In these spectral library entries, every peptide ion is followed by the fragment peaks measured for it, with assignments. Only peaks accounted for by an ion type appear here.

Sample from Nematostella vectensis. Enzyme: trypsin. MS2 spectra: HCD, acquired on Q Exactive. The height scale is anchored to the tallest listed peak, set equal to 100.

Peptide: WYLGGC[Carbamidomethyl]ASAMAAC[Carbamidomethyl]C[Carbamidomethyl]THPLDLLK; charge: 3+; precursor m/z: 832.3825
- 260.196 : 8 y(2)
- 275.079 : 5 int. GGC[Carbamidomethyl]
- 322.155 : 100 a(2)
- 346.117 : 5 int. GGC[Carbamidomethyl]A
- 350.150 : 46 b(2)
- 373.280 : 14 y(3)
- 463.235 : 7 b(3)
- 488.308 : 8 y(4)
- 664.329 : 8 y(11)^2
- 698.445 : 39 y(6)
- 699.844 : 6 y(12)^2
- 700.343 : 6 y(12)^2 isotope
- 765.366 : 9 y(13)^2
- 800.883 : 7 y(14)^2
- 835.506 : 11 y(7)
- 844.402 : 11 y(15)^2
- 879.918 : 9 y(16)^2
- 936.545 : 5 y(8)
- 988.455 : 5 y(18)^2
- 1016.959 : 21 y(19)^2
- 1073.499 : 25 y(20)^2
- 1096.587 : 9 y(9)
- 1256.607 : 14 y(10)
- 1327.644 : 23 y(11)
- 1398.694 : 18 y(12)
- 1529.723 : 11 y(13)
- 1530.720 : 12 y(13) isotope
- 1600.776 : 6 y(14)
- 1687.783 : 6 y(15)
Match probability: 0.99

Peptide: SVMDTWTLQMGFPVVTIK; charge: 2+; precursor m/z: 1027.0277
- 147.113 : 38 y(1)
- 159.092 : 35 immonium W
- 187.107 : 29 b(2)
- 187.145 : 56 int. TL-CO
- 215.139 : 42 int. TL
- 217.081 : 12 int. DT
- 217.133 : 14 int. FP-CO
- 245.129 : 11 int. FP
- 260.197 : 9 y(2)
- 330.111 : 8 int. MDT-H2O
- 348.122 : 19 int. MDT
- 361.244 : 42 y(3)
- 460.313 : 18 y(4)
- 516.216 : 10 b(5)-H2O
- 534.217 : 17 b(5)
- 656.435 : 100 y(6)
- 702.286 : 12 b(6)-H2O
- 803.497 : 18 y(7)
- 860.525 : 67 y(8)
- 991.562 : 68 y(9)
- 1102.599 : 40 y(10)-NH3
- 1119.621 : 56 y(10)
- 1232.712 : 39 y(11)
- 1333.767 : 72 y(12)
- 1519.827 : 14 y(13)
Match probability: 0.99

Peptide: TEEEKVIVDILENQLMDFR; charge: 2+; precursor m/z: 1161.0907
- 175.119 : 14 y(1)
- 203.103 : 8 a(2)
- 213.087 : 3 b(2)-H2O
- 214.155 : 5 int. QL-CO
- 231.098 : 28 b(2)
- 240.134 : 20 int. EK-H2O
- 241.082 : 5 int. EE-H2O
- 242.149 : 7 int. QL
- 258.145 : 9 int. EK
- 259.092 : 12 int. EE
- 322.187 : 100 y(2)
- 342.129 : 4 b(3)-H2O
- 357.214 : 5 int. EKV
- 360.140 : 21 b(3)
- 369.176 : 7 int. EEK-H2O
- 387.187 : 8 int. EEK
- 437.214 : 12 y(3)
- 440.323 : 4 int. KVIV
- 461.189 : 4 a(4)
- 471.171 : 5 b(4)-H2O
- 486.255 : 6 int. EEKV
- 489.183 : 35 b(4)
- 568.255 : 12 y(4)
- 599.265 : 4 b(5)-H2O
- 617.277 : 29 b(5)
- 681.336 : 12 y(5)
- 698.333 : 28 b(6)-H2O
- 716.346 : 93 b(6)
- 809.393 : 8 y(6)
- 811.415 : 5 b(7)-H2O
- 829.431 : 47 b(7)
- 916.996 : 8 y(15)^2
- 923.438 : 25 y(7)
- 928.498 : 24 b(8)
- 981.526 : 5 y(16)^2
- 1034.464 : 3 y(8)-H2O
- 1043.526 : 16 b(9)
- 1046.044 : 5 y(17)^2
- 1052.481 : 30 y(8)
- 1152.083 : 4 p-H2O^2
- 1152.585 : 12 p-NH3^2
- 1156.613 : 9 b(10)
- 1165.565 : 41 y(9)
- 1269.697 : 5 b(11)
- 1278.650 : 38 y(10)
- 1393.679 : 64 y(11)
- 1398.740 : 5 b(12)
- 1492.746 : 69 y(12)
- 1605.831 : 82 y(13)
- 1704.902 : 38 y(14)
- 1833.000 : 4 y(15)
- 2000.006 : 10 b(17)
Match probability: 0.99

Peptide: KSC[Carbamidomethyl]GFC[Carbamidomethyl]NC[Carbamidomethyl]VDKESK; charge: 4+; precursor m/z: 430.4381
- 120.081 : 100 immonium F
- 129.102 : 22 y(1)-H2O
- 130.086 : 5 y(1)-NH3
- 133.043 : 19 immonium C(cam)
- 147.113 : 8 y(1)
- 188.586 : 3 b(3)^2
- 198.124 : 3 b(2)-H2O
- 199.108 : 2 b(2)-NH3
- 216.134 : 5 b(2)
- 218.059 : 4 int. C[Carbamidomethyl]G
- 230.059 : 6 int. SC[Carbamidomethyl]-H2O
- 234.145 : 17 y(2)
- 244.131 : 2 int. DK
- 247.087 : 2 int. C[Carbamidomethyl]N-CO
- 248.069 : 3 int. SC[Carbamidomethyl]
- 275.081 : 10 int. C[Carbamidomethyl]N
- 303.659 : 2 y(5)^2
- 305.091 : 8 int. SC[Carbamidomethyl]G
- 345.178 : 6 y(3)-H2O
- 363.188 : 4 y(3)
- 365.127 : 3 int. C[Carbamidomethyl]GF
- 375.135 : 1 int. C[Carbamidomethyl]VD
- 376.165 : 3 b(3)
- 415.175 : 6 b(4)-H2O
- 416.163 : 3 b(4)-NH3
- 433.185 : 25 b(4)
- 435.113 : 3 int. C[Carbamidomethyl]NC[Carbamidomethyl]
- 481.718 : 2 y(8)-NH3^2
- 490.229 : 8 y(8)^2
- 491.287 : 5 y(4)
- 561.239 : 2 y(9)-H2O^2
- 561.733 : 6 y(9)-NH3^2
- 562.236 : 6 y(9)-NH3^2 isotope
- 570.243 : 16 y(9)^2
- 580.255 : 8 b(5)
- 588.297 : 2 y(5)-H2O
- 606.310 : 8 y(5)
- 705.378 : 8 y(6)
- 865.410 : 5 y(7)
- 979.455 : 2 y(8)
Match probability: 0.99